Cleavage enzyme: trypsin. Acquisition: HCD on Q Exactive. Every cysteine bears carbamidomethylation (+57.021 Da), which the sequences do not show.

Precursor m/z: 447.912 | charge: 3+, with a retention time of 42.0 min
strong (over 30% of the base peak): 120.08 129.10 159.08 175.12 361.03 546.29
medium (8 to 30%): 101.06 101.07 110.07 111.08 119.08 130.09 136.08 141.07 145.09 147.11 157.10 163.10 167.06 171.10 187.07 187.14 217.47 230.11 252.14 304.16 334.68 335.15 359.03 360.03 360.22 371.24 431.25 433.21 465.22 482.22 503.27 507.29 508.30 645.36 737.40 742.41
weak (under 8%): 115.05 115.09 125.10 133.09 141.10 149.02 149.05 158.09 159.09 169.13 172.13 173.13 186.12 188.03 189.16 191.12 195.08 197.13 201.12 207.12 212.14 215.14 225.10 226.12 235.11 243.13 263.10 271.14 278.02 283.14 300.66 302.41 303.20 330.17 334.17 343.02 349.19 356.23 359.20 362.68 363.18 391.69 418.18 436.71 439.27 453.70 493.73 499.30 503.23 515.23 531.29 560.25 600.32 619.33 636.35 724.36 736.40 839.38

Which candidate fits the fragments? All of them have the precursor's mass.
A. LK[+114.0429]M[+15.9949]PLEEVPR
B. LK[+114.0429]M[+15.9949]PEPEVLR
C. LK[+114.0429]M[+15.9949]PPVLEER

C, which is LK[+114.0429]M[+15.9949]PPVLEER.

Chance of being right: 0.99
Ion assignments:
175.12	y1
304.16	y2
433.21	y3
546.29	y4
645.36	y5
742.41	y6
356.23	b2
503.27	b3
252.14	b3 2+
600.32	b4
300.66	b4 2+
349.19	b5 2+
158.09	y1-NH3
439.27	b3-CH4SO
243.13	b3-H2O 2+